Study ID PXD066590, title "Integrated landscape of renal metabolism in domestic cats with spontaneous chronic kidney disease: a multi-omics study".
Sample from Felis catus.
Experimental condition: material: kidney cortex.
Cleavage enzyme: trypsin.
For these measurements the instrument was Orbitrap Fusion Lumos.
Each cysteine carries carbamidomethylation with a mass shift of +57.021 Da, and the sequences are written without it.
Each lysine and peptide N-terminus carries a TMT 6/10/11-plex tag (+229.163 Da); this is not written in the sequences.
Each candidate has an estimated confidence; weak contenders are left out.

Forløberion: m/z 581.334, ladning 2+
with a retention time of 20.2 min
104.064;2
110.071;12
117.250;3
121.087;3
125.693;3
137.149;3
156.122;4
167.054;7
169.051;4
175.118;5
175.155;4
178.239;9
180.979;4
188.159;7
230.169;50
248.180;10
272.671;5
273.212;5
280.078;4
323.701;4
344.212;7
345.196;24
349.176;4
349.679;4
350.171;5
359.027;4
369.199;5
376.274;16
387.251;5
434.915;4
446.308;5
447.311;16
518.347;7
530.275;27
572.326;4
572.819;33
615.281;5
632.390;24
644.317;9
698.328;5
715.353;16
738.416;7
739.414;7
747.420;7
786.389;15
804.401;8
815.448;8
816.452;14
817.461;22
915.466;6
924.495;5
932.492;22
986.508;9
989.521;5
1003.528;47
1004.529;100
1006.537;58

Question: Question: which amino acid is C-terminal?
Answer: Lysine (K)

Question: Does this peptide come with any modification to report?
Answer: No, none.

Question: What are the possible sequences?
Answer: NADNAAK
Assignment confidence: almost certain
Other contenders: none close

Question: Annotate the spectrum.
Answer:
376.27	y1
447.31	y2
518.35	y3
632.39	y4
747.42	y5
344.21	b1
530.28	b3
644.32	b4
715.35	b5
786.39	b6
698.33	b5-NH3
387.25	a2
572.33	precursor-H2O 2+
572.82	precursor-NH3 2+
230.17	intact tag

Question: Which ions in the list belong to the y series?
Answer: y1, y2, y3, y4 and y5.

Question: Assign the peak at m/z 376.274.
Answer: m/z 376.274 is assigned as y1, that is, the last residue (K), charge 1+.